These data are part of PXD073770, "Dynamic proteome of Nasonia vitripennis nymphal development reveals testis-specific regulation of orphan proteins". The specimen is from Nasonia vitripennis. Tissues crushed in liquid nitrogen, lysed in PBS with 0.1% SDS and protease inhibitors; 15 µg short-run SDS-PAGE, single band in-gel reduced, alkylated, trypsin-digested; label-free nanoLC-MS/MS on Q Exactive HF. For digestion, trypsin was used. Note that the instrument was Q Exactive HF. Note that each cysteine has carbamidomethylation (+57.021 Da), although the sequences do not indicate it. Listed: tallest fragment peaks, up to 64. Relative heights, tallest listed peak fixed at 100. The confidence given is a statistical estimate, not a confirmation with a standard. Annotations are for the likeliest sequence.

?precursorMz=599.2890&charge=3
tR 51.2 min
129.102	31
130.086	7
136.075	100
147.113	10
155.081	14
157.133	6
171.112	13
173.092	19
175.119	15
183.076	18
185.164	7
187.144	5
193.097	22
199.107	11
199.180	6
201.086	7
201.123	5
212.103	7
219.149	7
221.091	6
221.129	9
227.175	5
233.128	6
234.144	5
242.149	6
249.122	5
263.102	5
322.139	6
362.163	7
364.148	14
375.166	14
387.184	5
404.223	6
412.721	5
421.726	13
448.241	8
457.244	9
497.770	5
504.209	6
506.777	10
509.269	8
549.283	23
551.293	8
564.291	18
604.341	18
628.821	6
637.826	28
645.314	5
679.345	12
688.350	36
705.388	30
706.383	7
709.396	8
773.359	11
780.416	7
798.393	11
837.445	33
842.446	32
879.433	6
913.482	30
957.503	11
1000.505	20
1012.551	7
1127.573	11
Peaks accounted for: 136.075 immonium Y, 171.112 VA internal, 173.092 a2+, 175.119 y1+, 183.076 b2-H2O+, 193.097 GY-CO internal, 201.086 b2+, 221.091 GY internal, 221.129 TF-CO internal, 242.149 QL internal, 249.122 TF internal, 263.102 FD internal, 322.139 GYT internal, 364.148 TFD internal, 412.721 y7-H2O++, 421.726 y7++, 448.241 y8-H2O++, 457.244 y8++, 497.770 y9-H2O++, 504.209 b5-H2O+, 506.777 y9++, 564.291 y10++, 604.341 y5+, 628.821 y11-H2O++, 637.826 y11++, 679.345 y12-H2O++, 688.350 y12++, 705.388 y6+, 798.393 y14++, 842.446 y7+, 913.482 y8+, 1012.551 y9+, 1127.573 y10+
Suggested sequence: EAGYTFDVAHTSQLTR (probable)
Modifications: none
Calculated mass: 1794.8537 Da
Precursor mass error: -4.7 ppm
Matched intensity: 64%
Cleavages seen: 10 of 15
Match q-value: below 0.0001
Protein: Phosphoglycerate mutase (A0A7M7G4Q8)
Measured neutral mass: 1794.845 Da